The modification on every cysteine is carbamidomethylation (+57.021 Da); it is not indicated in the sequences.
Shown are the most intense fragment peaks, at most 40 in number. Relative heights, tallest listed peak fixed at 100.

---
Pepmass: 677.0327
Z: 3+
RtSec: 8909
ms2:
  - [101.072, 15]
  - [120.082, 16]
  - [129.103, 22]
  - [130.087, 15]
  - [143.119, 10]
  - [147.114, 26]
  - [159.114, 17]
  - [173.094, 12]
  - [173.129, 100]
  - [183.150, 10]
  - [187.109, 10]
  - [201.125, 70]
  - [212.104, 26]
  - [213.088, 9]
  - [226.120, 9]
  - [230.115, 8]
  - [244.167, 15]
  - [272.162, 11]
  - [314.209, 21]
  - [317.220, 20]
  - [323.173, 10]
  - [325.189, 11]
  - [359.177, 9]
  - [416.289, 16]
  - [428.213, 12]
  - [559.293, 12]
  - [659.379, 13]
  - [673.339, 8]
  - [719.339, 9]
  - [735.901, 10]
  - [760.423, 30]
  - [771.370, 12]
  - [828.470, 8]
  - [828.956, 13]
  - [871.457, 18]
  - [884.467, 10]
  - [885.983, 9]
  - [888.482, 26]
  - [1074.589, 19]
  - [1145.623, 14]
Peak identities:
- y1, 147.114
- y3, 317.220
- y3(2+), 159.114
- y4, 416.289
- y6, 659.379
- y7, 760.423
- y8, 888.482
- y10, 1074.589
- y11, 1145.623
- y14(2+), 735.901
- b2, 201.125
- b3, 314.209
- b5, 559.293
- b7, 771.370
- b8, 884.467
- y1-H2O, 129.103
- y1-NH3, 130.087
- y8-NH3, 871.457
- a2, 173.129
- SV internal, 187.109
- NP internal, 212.104
- PN[+0.9840] internal, 213.088
- QT internal, 230.115
- IAS internal, 272.162
- LMN internal, 359.177
- Q immonium, 101.072
Likeliest peptide: TVLMNPN[+0.9840]IASVQTNEVGLK
Conf.: confident, 98%
Elemental formula: C87H149N23O30S
Calculated mass: 2028.0561 Da
Error: +9.9 ppm
Matched intensity: 79%
Bond coverage: 12 of 18
From protein: Carbamoyl-phosphate synthase [ammonia], mitochondrial (CPS1, P31327)
Residues: 459-477
Measured neutral mass: 2028.076 Da
Order not shown by the fragments: T1-V2, M4-N5, P6-N7, S10-V11, N14-E15, G17-L18

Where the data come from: The sample analysed here came from Homo sapiens. Conditions of this sample: method: Q Exactive, LC-MS/MS. Proteolytic enzyme: trypsin. Fragmented using HCD.